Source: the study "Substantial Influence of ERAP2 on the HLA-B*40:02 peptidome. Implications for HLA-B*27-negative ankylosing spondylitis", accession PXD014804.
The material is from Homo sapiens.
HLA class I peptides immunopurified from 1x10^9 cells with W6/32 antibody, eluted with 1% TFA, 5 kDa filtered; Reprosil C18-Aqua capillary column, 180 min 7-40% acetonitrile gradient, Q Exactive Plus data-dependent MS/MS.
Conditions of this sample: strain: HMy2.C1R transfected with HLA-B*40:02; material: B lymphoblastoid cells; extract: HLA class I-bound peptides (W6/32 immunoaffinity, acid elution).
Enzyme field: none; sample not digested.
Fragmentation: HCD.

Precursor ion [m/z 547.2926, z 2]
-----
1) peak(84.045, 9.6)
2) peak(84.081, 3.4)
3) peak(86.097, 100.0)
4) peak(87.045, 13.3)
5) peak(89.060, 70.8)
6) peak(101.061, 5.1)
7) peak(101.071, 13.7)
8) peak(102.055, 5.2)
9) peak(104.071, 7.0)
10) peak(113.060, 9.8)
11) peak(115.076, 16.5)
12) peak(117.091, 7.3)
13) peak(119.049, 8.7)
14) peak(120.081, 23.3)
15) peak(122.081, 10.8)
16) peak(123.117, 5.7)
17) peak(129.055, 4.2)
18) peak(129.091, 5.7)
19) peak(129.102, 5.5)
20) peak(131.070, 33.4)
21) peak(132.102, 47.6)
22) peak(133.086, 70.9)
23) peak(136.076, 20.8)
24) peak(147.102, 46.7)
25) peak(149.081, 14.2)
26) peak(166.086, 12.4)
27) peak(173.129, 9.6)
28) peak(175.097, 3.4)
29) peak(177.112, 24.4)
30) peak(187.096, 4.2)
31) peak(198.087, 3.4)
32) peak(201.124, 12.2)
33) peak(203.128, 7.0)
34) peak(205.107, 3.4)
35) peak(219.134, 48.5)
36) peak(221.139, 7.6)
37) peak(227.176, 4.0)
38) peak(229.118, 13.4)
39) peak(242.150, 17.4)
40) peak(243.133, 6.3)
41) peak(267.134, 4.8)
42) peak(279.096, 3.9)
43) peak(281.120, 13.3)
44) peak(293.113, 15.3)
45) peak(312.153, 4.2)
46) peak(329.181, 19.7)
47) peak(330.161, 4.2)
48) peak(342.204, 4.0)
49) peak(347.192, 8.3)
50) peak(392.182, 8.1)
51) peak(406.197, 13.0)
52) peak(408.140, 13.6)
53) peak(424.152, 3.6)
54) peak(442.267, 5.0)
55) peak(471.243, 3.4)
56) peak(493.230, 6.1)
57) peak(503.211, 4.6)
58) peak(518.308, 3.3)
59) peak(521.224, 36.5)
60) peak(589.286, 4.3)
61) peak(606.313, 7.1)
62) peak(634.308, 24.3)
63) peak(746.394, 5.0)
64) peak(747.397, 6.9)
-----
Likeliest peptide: LDYEIIQSL (0.99)
Chemical formula: C50H80N10O17
Precursor error: +0.3 ppm
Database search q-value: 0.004
Source protein: RNA cytidine acetyltransferase (NAT10, Q9H0A0)
Location: 339-347
Organism: Homo sapiens
Order not fixed by the main ion series: L1-D2
Identified fragments: 132.102 (y1), 219.134 (y2), 347.192 (y3), 229.118 (b2), 392.182 (b3), 521.224 (b4), 634.308 (b5), 747.397 (b6), 329.181 (y3-18), 442.267 (y4-18), 503.211 (b4-18), 201.124 (a2), 493.230 (a4), 606.313 (a5), 406.197 (int. YEI), 408.140 (int. DYE), 84.045 (Imm-E-18), 86.097 (Imm-L/I), 101.071 (Imm-Q), 102.055 (Imm-E), 136.076 (Imm-Y)